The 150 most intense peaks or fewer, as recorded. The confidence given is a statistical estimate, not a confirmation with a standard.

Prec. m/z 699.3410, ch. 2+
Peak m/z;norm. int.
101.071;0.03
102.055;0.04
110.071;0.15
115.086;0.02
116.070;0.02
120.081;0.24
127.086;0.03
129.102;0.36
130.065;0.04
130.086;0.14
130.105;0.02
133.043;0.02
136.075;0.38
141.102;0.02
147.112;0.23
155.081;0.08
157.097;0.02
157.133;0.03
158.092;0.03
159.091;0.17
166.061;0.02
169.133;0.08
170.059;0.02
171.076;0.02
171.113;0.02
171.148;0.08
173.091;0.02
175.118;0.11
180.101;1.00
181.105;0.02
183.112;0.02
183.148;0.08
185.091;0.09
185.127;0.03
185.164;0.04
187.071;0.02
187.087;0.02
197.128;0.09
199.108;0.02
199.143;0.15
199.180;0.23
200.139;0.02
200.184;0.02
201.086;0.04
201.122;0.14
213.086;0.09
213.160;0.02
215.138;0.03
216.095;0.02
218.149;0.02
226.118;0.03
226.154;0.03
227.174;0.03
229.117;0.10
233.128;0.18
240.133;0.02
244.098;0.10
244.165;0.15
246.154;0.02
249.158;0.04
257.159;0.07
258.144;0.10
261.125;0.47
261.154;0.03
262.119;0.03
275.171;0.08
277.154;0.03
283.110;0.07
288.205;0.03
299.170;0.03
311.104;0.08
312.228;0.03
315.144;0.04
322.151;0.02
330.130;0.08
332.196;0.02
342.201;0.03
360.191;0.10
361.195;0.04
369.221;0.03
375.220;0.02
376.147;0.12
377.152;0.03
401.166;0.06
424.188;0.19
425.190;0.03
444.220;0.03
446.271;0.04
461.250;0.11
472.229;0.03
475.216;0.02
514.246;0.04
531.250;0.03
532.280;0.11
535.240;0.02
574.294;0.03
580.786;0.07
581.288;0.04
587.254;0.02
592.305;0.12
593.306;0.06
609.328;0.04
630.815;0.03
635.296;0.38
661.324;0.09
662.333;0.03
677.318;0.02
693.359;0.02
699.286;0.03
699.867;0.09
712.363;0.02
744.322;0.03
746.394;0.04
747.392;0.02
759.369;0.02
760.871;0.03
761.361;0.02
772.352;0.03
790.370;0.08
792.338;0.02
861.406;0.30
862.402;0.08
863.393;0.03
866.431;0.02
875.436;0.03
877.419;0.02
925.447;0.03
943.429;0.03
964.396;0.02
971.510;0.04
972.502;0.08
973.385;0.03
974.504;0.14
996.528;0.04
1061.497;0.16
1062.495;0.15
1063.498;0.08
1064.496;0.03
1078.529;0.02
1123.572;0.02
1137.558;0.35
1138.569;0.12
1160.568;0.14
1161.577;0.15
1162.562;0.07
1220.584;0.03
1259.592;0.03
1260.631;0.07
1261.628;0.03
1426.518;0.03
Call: IM(+15.99)YLAEEAWQK (0.99)
Calculated monoisotopic mass: 1396.6697 Da | Share of listed intensity explained: 38% | Backbone bonds with an ion: 9 of 10 | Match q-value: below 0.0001 | Measured neutral mass: 1396.667 Da
Matched peaks: 147.112 y1 +K; 275.171 y2 +Q; 461.250 y3 +W; 532.280 y4 +A; 661.324 y5 +E; 790.370 y6 +E; 861.406 y7 +A; 974.504 y8 +L; 1137.558 y9 +Y; 261.125 b2 +IM(+15.99); 424.188 b3 +Y; 129.102 y1-H2O; 130.086 y1-NH3; 257.159 y2-H2O; 258.144 y2-NH3; 444.220 y3-NH3; 772.352 y6-H2O; 1220.584 y10-CH4SO; 197.128 b2-CH4SO; 360.191 b3-CH4SO; 233.128 a2; 330.130 internal AEE; 401.166 internal AEEA; 101.071 imm(Q); 102.055 imm(E); 136.075 imm(Y); 159.091 imm(W); 130.105 y1-H2O iso1; 361.195 b3-CH4SO iso1; 425.190 b3 iso1; 662.333 y5 iso1; 862.402 y7 iso1; 1138.569 y9 iso1

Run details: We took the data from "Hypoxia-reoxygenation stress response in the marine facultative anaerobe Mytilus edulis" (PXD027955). The sample under study is from Mytilus edulis. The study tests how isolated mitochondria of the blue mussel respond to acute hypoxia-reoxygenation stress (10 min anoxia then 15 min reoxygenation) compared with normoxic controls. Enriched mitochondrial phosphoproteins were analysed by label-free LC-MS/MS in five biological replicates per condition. Recorded for this sample: material: digestive gland mitochondria; extract: phosphoprotein enrichment; treatment: normoxic control. The proteins were cleaved with trypsin. The instrument was Q Exactive.